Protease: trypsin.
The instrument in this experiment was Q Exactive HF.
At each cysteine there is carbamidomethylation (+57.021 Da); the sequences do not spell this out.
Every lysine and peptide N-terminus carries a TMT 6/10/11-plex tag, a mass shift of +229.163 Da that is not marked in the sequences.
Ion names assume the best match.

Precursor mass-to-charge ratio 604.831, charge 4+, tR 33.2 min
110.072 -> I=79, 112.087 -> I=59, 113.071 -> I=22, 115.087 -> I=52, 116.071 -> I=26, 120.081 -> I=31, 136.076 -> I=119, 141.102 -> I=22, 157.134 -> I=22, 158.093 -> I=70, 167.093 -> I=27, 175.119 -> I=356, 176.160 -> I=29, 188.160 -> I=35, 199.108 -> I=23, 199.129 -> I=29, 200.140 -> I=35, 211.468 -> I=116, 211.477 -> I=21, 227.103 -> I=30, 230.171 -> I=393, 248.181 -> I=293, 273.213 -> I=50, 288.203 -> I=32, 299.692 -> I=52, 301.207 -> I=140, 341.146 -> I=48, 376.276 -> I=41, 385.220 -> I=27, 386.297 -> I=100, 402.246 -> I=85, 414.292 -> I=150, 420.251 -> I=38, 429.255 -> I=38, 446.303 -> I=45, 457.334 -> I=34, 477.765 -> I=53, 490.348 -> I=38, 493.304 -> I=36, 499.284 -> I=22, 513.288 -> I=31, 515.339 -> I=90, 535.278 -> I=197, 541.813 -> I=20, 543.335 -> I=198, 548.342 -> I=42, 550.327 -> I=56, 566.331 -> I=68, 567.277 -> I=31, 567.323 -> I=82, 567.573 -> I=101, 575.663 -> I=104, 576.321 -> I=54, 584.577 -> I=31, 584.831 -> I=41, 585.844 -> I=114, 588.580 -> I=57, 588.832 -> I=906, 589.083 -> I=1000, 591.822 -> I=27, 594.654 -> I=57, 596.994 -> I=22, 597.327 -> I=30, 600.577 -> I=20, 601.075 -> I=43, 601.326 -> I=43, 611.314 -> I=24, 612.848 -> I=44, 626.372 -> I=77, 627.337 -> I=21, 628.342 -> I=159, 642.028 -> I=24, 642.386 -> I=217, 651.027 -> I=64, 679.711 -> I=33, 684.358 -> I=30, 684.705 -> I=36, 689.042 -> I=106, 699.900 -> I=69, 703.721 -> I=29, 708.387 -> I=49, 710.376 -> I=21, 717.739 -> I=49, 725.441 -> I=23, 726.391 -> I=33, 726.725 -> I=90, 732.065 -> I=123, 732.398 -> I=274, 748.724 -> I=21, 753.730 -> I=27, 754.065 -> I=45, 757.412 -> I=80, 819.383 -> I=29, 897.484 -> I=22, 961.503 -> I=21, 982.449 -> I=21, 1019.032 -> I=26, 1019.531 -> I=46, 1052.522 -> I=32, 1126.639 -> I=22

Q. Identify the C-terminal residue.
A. Arginine, i.e. R.

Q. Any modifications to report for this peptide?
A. Yes. Modification list: oxidation on M4.

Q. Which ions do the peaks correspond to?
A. immonium R-NH3 = 112.087; y1-NH3 = 158.093; y1 = 175.119; whole tag = 230.171; a1 = 273.213; y2 = 288.203; b1 = 301.207; int(PEN) = 341.146; y3-NH3 = 385.220; a2 = 386.297; y3 = 402.246; b2 = 414.292; y6^2 = 493.304; a3 = 515.339; y7-NH3^2 = 541.813; b3 = 543.335; y7^2 = 550.327; b8^2 = 567.277; y13^3 = 576.321; y8^2 = 585.844; prec-CH4SO^4 = 588.832; prec-CH4SO^4 isotope = 589.083; b12^3 = 596.994; b12^3 isotope = 597.327; prec-NH3^4 = 600.577; y5-NH3 = 611.314; b4-CH4SO = 626.372; y5 = 628.342; y9^2 = 642.386; y10^2 = 699.900; b15^3 = 710.376; y11^2 = 757.412

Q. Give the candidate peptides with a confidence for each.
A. AIEM(+15.99)GRDDLANKPENIR (99%)

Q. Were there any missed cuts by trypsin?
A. No cut occurred after R6, so the count is 1.